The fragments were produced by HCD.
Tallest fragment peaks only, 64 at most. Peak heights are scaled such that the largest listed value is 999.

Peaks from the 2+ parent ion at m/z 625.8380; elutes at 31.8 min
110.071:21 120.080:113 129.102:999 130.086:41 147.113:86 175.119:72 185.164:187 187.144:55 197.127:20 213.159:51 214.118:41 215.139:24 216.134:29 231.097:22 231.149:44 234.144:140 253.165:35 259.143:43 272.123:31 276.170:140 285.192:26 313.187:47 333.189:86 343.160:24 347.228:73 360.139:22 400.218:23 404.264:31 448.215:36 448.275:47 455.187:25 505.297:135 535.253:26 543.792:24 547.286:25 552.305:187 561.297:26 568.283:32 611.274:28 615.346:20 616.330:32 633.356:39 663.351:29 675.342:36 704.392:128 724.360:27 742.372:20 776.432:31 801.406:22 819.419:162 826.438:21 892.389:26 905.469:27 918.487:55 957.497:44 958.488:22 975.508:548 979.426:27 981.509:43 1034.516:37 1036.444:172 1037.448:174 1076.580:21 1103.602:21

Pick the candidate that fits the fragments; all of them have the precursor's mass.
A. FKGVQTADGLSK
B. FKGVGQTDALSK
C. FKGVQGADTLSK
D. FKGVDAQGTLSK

Answer: D (FKGVDAQGTLSK). Compare the matched b and y ions: 10 for A, 10 for B, 11 for C and 15 for D.

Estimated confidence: 99%
Ions assigned:
120.080: F immonium
129.102: y1-18
130.086: y1-17
147.113: y1
187.144: TL-28 internal
197.127: TL-18 internal
215.139: TL internal
216.134: y2-18
234.144: y2
259.143: b2-17
272.123: GVD internal
276.170: b2
285.192: KGV internal
333.189: b3
343.160: GVDA internal
347.228: y3
400.218: KGVD internal
448.275: y4
505.297: y5
547.286: b5
552.305: y11(2+)
615.346: y6-18
616.330: y6-17
633.356: y6
704.392: y7
801.406: y8-18
819.419: y8
918.487: y9
957.497: y10-18
958.488: y10-17
975.508: y10
1103.602: y11